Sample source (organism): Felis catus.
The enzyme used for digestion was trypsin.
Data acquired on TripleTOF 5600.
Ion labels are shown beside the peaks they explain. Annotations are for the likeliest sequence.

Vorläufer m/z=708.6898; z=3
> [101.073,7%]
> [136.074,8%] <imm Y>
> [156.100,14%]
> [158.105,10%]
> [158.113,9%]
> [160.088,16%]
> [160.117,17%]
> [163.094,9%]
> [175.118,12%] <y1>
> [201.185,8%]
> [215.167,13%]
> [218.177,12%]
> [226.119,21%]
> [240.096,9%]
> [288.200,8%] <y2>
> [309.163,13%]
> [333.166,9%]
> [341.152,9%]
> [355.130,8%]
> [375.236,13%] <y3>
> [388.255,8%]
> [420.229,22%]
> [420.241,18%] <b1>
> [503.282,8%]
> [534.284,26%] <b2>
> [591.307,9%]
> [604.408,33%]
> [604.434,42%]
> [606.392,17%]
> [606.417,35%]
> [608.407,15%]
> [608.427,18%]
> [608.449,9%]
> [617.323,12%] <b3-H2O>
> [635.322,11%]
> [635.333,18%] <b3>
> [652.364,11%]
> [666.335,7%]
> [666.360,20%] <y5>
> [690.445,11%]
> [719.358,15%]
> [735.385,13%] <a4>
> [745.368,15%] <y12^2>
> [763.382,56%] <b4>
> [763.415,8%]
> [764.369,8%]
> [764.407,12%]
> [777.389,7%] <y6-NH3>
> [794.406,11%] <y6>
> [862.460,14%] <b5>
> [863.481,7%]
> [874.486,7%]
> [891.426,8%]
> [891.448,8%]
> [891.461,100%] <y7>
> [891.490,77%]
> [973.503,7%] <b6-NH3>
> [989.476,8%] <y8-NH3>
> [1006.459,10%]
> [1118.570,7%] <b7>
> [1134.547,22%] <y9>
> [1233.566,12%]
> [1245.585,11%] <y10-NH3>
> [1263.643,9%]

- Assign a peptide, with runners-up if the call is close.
  (+304.21)-DNTQVQQDPQYQSLR - 0.99

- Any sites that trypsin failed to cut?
  Zero.